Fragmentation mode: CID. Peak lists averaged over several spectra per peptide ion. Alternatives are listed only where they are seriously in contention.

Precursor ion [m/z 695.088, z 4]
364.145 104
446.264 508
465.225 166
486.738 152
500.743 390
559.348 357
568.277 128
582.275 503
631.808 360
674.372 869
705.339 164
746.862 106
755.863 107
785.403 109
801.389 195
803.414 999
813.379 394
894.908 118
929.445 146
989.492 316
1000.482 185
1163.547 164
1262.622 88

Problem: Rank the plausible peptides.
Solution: ALHEHNVQAYVFTDYWEDIGTIR (99%)

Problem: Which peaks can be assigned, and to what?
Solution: 364.145 FTD internal | 446.264 y(4) | 465.225 b(8)^2+ | 486.738 y(8)-NH3^2+ | 500.743 b(9)^2+ | 559.348 y(5) | 582.275 b(10)^2+ | 631.808 b(11)^2+ | 674.372 y(6) | 705.339 b(12)^2+ | 746.862 b(13)-H2O^2+ | 755.863 b(13)^2+ | 785.403 y(7)-H2O | 801.389 b(7) | 803.414 y(7) | 813.379 b(14)^2+ | 894.908 b(15)^2+ | 929.445 b(8) | 989.492 y(8) | 1000.482 b(9) | 1163.547 b(10)

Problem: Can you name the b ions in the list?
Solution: b7, b8, b9, b10, b11, b12, b13, b14 and b15.

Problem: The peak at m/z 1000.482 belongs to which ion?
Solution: That's b(9) at m/z 1000.482, in other words the first 9 residues (ALHEHNVQA), charge 1+.